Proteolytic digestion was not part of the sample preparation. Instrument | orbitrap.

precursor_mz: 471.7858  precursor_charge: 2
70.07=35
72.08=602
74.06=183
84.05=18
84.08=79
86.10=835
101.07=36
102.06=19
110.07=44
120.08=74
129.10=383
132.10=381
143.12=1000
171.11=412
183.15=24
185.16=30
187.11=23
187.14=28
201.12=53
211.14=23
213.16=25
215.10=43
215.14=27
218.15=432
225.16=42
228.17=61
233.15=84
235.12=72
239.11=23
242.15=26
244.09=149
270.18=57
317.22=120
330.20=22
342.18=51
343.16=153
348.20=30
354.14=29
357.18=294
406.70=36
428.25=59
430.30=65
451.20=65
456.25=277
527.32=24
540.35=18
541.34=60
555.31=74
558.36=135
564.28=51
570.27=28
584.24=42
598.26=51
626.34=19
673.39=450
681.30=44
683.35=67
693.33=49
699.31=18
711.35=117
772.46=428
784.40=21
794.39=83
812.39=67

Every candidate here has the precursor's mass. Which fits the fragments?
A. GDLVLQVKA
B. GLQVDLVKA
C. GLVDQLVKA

Option: C; peptide: GLVDQLVKA.

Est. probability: 99%
Marked peaks: y2 = 218.15, y3 = 317.22, y4 = 430.30, y5 = 558.36, y6 = 673.39, y7 = 772.46, b2 = 171.11, b3 = 270.18, y2-NH3 = 201.12, y5-NH3 = 541.34, a2 = 143.12, int(LV-CO) = 185.16, int(VD-CO) = 187.11, int(LV) = 213.16, int(VD) = 215.10, int(VK) = 228.17, int(QL) = 242.15, int(DQ) = 244.09, int(VDQ) = 343.16, int(DQL) = 357.18, int(LVDQ) = 456.25, imm(V) = 72.08, imm(Q-NH3) = 84.05, imm(K-NH3) = 84.08, imm(L/I) = 86.10, imm(Q) = 101.07